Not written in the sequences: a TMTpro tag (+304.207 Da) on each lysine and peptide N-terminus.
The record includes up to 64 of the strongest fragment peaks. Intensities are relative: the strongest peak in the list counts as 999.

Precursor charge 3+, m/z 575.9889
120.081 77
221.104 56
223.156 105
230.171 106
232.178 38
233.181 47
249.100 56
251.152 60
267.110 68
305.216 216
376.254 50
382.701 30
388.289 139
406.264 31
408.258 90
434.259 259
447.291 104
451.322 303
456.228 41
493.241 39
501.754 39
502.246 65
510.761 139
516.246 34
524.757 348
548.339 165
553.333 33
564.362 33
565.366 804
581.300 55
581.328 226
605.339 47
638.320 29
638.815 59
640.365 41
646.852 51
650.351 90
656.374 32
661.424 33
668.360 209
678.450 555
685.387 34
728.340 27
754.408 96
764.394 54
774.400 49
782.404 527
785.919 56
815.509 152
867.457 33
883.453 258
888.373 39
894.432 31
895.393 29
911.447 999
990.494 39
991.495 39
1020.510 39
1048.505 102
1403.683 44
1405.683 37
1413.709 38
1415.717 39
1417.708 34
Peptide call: EFSNEHLNK, 99%
PTMs: only the fixed ones
Molecular formula: C64[13C]14H122N16[15N]4O23
Bond coverage: 8 of 8
From protein: Calmodulin-regulated spectrin-associated protein 1 (Camsap1, A2AHC3)
Species: Mus musculus
Precursor neutral mass: 1724.945 Da
Residues whose order the peaks leave open: none
Assignments:
mz,ion
120.081,Imm-F
223.156,internal-HL-CO
249.100,internal-EH-H2O
251.152,internal-HL
267.110,internal-EH
305.216,whole tag
406.264,a1
408.258,y4++
434.259,b1
451.322,y1
516.246,b6-NH3++
524.757,b6++
548.339,y2-NH3
553.333,a2
565.366,y2
581.300,b7++
581.328,b2
638.320,b8++
640.365,a3
646.852,y8++
650.351,b3-H2O
661.424,y3-NH3
668.360,b3
678.450,y3
754.408,a4
764.394,b4-H2O
782.404,b4
815.509,y4
883.453,a5
911.447,b5
1020.510,a6
1048.505,b6

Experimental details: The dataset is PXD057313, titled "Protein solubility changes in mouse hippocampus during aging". Derived from Mus musculus. Conditions of this sample: run type: fraction series; material: hippocampus; fraction: 40. Digestion enzyme: trypsin. The spectra come from Orbitrap Exploris 480, and fragmentation was by HCD.